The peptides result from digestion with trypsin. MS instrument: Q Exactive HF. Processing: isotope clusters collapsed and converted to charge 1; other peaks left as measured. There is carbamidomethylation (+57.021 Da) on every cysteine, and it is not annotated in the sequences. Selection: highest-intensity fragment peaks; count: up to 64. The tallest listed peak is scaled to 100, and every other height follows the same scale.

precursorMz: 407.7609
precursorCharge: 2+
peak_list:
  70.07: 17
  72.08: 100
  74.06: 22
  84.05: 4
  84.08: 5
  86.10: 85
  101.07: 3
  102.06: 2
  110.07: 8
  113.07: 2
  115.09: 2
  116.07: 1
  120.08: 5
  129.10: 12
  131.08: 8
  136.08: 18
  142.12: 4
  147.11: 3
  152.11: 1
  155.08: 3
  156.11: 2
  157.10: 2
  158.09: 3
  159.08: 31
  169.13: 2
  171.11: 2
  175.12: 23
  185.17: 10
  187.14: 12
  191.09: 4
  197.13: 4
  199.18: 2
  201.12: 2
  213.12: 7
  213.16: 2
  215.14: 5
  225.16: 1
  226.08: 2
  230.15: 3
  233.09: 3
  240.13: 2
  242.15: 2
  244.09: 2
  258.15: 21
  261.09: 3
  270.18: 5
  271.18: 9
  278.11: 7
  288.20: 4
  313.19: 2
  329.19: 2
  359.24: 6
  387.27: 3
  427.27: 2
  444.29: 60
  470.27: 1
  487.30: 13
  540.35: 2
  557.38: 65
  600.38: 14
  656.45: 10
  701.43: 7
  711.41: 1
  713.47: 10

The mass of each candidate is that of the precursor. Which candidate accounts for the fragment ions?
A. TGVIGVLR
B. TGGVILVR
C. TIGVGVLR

A: TGVIGVLR. Count the b and y ions that match: 9 for A, 5 for B and 7 for C.

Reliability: 95%
Also possible: TGVLGVLR | 5%
Labelled peaks (first sequence): Imm-V (72.08); a1 (74.06); Imm-L/I (86.10); internal GV-CO (129.10); a2 (131.08); internal GV (157.10); y1-NH3 (158.09); b2 (159.08); internal IG (171.11); y1 (175.12); internal VI-CO (185.17); internal VI (213.16); a3 (230.15); b3-H2O (240.13); b3 (258.15); internal GVI (270.18); y2-NH3 (271.18); y2 (288.20); y3 (387.27); y4-NH3 (427.27); y4 (444.29); y5-NH3 (540.35); y5 (557.38); y6 (656.45); y7 (713.47)